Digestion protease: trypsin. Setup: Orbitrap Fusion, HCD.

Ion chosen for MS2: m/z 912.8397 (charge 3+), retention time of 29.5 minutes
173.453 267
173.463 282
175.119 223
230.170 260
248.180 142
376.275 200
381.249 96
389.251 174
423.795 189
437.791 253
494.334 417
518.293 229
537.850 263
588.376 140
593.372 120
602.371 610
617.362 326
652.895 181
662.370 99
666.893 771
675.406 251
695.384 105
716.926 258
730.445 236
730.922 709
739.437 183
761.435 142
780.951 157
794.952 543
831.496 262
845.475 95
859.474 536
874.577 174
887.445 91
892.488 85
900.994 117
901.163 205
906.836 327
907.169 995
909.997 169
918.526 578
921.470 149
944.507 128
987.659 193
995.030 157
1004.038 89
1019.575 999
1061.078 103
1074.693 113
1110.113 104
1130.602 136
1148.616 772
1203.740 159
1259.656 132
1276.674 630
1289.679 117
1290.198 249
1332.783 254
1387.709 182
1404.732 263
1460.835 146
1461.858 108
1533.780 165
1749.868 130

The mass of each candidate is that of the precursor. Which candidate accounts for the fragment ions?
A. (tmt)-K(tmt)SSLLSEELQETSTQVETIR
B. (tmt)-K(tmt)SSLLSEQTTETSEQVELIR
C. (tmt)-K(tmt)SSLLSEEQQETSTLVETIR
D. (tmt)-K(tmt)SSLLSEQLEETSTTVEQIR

It is C, (tmt)-K(tmt)SSLLSEEQQETSTLVETIR.

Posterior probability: 99%
Peaks accounted for: 175.12 y_1 | 389.25 y_3 | 518.29 y_4 | 617.36 y_5 | 730.45 y_6 | 831.50 y_7 | 918.53 y_8 | 1019.58 y_9 | 1148.62 y_10 | 1276.67 y_11 | 1404.73 y_12 | 1533.78 y_13 | 381.25 b_3²⁺ | 874.58 b_4 | 437.79 b_4²⁺ | 987.66 b_5 | 494.33 b_5²⁺ | 1074.69 b_6 | 537.85 b_6²⁺ | 1203.74 b_7 | 602.37 b_7²⁺ | 1332.78 b_8 | 666.89 b_8²⁺ | 1460.84 b_9 | 730.92 b_9²⁺ | 794.95 b_10²⁺ | 859.47 b_11²⁺ | 910.00 b_12²⁺ | 1004.04 b_14²⁺ | 1110.11 b_16²⁺ | 1130.60 y_10-H2O | 1259.66 y_11-NH3 | 1387.71 y_12-NH3 | 593.37 b_7-H2O²⁺ | 900.99 b_12-H2O²⁺ | 944.51 b_13-H2O²⁺ | 995.03 b_14-H2O²⁺ | 906.84 parent-H2O³⁺ | 907.17 parent-NH3³⁺ | 230.17 intact tag